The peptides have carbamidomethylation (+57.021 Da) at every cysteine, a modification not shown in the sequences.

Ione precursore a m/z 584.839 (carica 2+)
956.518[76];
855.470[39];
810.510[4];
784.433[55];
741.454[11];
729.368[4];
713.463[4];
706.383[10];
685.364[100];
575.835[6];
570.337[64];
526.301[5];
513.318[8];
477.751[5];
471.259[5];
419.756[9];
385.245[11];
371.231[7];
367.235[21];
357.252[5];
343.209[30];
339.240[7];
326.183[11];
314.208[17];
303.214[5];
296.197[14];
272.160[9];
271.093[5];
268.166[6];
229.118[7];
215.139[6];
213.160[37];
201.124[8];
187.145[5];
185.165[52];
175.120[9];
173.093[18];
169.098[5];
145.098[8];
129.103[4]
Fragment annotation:
175.12	y1 +R
343.21	y3 +PA
513.32	y5 +GI
570.34	y6 +G
685.36	y7 +D
784.43	y8 +V
855.47	y9 +A
956.52	y10 +T
213.16	b2 +VL
314.21	b3 +T
385.25	b4 +A
326.18	y3-NH3
526.30	y11-H2O^2+
296.20	b3-H2O
367.24	b4-H2O
185.17	a2
357.25	a4
575.84	p-H2O^2+
145.10	int TA-CO
169.10	int PA
173.09	int TA
187.15	int LT-CO
215.14	int LT
268.17	int GIP
272.16	int TAV
Assignment: VLTAVDGGIPAR [99%]
Formula: C51H89N15O16
Share of listed intensity explained: 87%
Bonds covered: 8 of 11
Source protein: Protocadherin alpha-C2 (PCDHAC2, Q9Y5I4)
Protein's organism: Homo sapiens
Observed mass: 1167.663 Da

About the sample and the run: The material is from Homo sapiens. Fragmentation technique: HCD.